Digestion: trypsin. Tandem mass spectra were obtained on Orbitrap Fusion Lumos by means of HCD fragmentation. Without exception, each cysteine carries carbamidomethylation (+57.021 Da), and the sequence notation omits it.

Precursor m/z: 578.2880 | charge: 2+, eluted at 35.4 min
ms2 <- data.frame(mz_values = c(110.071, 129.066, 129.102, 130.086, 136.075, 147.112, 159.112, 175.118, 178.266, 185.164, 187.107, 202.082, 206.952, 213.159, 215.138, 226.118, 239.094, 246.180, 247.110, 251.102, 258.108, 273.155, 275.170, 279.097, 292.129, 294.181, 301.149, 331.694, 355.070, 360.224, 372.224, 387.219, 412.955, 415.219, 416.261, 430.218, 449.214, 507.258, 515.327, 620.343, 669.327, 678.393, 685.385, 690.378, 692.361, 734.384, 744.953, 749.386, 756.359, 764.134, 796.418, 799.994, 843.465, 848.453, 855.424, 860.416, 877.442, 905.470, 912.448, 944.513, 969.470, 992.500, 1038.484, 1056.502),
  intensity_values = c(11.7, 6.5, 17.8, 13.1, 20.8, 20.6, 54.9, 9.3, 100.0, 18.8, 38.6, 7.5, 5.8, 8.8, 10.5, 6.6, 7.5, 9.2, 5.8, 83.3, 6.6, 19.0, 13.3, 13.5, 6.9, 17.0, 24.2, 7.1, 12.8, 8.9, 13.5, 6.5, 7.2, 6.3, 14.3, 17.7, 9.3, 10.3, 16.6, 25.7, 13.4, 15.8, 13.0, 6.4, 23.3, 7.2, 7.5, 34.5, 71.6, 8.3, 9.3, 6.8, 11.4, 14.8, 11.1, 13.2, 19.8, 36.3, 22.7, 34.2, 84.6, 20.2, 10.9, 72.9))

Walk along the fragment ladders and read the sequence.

Precursor m/z = 578.2880, charge = 2+, neutral mass = 1154.561 Da.

y series read C-terminus first; origin at water plus a proton (19.018):
y1 147.112: +128.094 = K
y2 294.181: +147.069 = F
y? 669.327: +375.146 = a gap that this step does not resolve
y? 756.359: +87.032 = S
y? 855.424: +99.065 = V
y? 912.448: +57.024 = G
y? 969.470: +57.022 = G
y? 1056.502: +87.032 = S
MH+ exceeds the last y ion by 99.07, corresponding to V

b ladder (N-terminus first), start = proton (1.007):
b2 187.107: +186.100 = a gap that fits S + V (order open)
b? 301.149: +114.042 = perhaps N, or G + G

Result: VSGGVS[375.146]FK, incomplete where a mass is shown.

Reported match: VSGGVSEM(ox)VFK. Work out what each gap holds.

375.146 Da is EM(ox)V, whose residues add up to 375.146.
Calculated mass 1154.564 Da; observed 1154.561 Da.

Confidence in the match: 0.99
Labelled peaks: [(129.102, "y1-H2O+"), (130.086, "y1-NH3+"), (147.112, "y1+"), (159.112, "a2+"), (187.107, "b2+"), (202.082, "int(SGG)"), (226.118, "b3-H2O+"), (273.155, "a4+"), (294.181, "y2+"), (301.149, "b4+"), (669.327, "y5+"), (692.361, "y6-CH4SO+"), (756.359, "y6+"), (848.453, "y8-CH4SO+"), (855.424, "y7+"), (905.470, "y9-CH4SO+"), (912.448, "y8+"), (969.470, "y9+"), (992.500, "y10-CH4SO+"), (1038.484, "y10-H2O+"), (1056.502, "y10+")]
Another precursor seems to contribute: DYQELM(ox)NVK [z=2] - y2+ 246.180, b2+ 279.097, y3+ 360.224, y4+ 507.258, y5+ 620.343, y6+ 749.386, y7+ 877.442